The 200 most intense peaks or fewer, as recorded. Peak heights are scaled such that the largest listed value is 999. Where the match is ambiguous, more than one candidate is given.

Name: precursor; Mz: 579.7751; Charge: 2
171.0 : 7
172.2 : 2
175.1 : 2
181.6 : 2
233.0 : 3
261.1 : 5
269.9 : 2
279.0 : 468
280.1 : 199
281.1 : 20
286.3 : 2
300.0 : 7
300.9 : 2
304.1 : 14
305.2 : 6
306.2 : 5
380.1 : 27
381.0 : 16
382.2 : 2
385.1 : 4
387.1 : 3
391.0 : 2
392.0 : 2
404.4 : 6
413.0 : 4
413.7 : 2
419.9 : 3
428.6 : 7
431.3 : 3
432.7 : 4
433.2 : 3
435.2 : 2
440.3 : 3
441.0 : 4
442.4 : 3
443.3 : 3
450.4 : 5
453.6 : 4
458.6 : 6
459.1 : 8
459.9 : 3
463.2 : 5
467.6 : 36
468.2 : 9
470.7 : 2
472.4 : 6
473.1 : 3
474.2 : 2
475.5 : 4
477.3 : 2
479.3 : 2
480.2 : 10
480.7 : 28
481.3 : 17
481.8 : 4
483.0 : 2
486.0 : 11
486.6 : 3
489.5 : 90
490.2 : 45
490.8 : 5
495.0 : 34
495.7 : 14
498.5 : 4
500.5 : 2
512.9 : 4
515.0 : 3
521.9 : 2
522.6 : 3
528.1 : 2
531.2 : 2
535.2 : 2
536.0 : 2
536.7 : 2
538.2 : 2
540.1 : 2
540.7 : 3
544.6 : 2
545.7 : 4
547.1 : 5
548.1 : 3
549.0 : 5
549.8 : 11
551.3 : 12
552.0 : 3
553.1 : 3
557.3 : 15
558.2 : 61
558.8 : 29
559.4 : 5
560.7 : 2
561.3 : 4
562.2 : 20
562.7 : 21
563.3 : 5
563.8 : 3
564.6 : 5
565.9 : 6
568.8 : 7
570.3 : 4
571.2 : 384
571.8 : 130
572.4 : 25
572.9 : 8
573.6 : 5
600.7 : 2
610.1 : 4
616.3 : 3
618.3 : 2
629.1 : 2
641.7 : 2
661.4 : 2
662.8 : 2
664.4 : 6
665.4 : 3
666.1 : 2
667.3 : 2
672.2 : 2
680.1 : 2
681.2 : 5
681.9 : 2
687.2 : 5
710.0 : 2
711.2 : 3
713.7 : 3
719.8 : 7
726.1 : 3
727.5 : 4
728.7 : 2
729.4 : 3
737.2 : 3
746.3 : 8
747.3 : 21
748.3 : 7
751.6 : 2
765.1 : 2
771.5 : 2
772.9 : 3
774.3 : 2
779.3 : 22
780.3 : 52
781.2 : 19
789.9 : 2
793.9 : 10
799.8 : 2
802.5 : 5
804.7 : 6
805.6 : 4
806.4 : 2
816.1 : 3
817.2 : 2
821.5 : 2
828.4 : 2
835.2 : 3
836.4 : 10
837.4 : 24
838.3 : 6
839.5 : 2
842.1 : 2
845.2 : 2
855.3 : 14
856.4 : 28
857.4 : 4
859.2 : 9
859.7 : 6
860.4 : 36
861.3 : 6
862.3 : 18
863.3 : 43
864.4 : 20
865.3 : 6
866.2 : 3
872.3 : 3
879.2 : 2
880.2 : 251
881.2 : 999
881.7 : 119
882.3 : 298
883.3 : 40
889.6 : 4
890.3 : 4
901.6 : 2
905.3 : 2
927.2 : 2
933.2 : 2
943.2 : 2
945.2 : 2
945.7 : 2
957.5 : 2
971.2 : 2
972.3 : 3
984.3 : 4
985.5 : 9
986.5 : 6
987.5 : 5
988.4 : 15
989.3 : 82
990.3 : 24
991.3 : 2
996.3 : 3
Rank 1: AVEIHNDTPY
How sure: 0.98
Mods: none
Elemental formula: C51H75N13O18
Calculated mass: 1157.5353 Da
Precursor error: +0.3 ppm
Share of listed intensity explained: 22%
Bond coverage: 4 of 9
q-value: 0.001
Taxon: Halobacterium salinarum
Termini: one end was not made by the enzyme
Residues the ladder does not order: A1-N6
Interpreted peaks: 279.0 = y2 | 380.1 = y3 | 495.0 = y4 | 779.3 = b7 | 880.2 = b8 | 489.5 = b9^2 | 863.3 = b8-NH3 | 864.4 = b8-NH3+i

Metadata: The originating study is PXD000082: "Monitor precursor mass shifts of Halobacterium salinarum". Species listed for the study: Halobacterium salinarum and Homo sapiens. Sample details: strain: NRC-1; material: gas vesicle-depleted cell lysate; medium: complex Halobacterium medium with trace metals (CM+). The peptides come from proteins digested with trypsin. Data were collected with CID fragmentation on LTQ Orbitrap. Fragment m/z values are accurate only to about 0.5.